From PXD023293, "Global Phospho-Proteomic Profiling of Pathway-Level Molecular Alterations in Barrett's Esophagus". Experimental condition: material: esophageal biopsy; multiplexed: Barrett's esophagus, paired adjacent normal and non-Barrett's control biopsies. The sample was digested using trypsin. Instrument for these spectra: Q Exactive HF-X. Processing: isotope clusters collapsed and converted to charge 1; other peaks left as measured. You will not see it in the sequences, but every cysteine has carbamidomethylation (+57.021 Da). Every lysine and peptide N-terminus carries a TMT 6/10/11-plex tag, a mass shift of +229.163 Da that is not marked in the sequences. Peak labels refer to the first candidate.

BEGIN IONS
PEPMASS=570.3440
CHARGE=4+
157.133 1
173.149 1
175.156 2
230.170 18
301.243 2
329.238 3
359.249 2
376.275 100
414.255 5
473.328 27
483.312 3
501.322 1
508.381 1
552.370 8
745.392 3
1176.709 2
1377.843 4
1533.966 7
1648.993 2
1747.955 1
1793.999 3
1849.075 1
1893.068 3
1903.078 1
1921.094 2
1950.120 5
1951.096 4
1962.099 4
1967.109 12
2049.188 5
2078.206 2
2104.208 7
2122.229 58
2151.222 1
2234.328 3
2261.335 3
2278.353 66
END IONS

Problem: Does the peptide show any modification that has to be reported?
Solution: Negative.

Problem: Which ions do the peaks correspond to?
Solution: 376.28 = y1 +K, 1176.71 = y7, 1533.97 = y8 +K, 1648.99 = y9 +D, 1849.08 = y11 +AE, 1950.12 = y12 +T, 329.24 = b1 +V, 501.32 = b3 +TA, 745.39 = b5 +ED, 1903.08 = b12, 359.25 = y1-NH3, 483.31 = b3-H2O, 301.24 = a1, 473.33 = a3, 2278.35 = prec, 230.17 = cleaved tag

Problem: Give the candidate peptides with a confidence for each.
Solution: VTAEDKGTGNKNK
How sure: confident

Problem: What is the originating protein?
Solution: Endoplasmic reticulum chaperone BiP (HSPA5, P11021), residues 511 to 523.

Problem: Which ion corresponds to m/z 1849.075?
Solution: What appears at m/z 1849.075 is y11, namely the last 11 residues (AEDKGTGNKNK), charge 1+.

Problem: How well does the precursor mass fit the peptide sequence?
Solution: Against the calculated m/z of 570.3439, the error is +0.2 ppm.

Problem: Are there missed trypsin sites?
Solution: Number missed: 2, directly after K6 and K11.